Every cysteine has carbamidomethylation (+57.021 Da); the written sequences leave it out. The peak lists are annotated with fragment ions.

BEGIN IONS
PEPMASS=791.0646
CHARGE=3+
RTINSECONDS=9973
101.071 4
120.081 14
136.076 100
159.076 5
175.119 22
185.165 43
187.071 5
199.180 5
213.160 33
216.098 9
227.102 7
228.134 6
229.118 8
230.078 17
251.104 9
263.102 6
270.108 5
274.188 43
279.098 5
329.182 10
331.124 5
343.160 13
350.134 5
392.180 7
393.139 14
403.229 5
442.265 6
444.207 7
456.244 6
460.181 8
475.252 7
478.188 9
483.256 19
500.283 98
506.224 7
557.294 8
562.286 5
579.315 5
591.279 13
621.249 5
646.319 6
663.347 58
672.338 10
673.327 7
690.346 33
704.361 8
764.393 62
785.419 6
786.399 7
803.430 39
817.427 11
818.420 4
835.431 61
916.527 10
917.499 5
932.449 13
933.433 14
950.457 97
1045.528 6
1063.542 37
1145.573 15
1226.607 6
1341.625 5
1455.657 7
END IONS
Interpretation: no peptide assigned

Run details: The sample originates from Dreissena rostriformis bugensis. Sample conditions: material: digestive gland. Proteins were proteolysed with trypsin. Recorded on Q Exactive HF-X.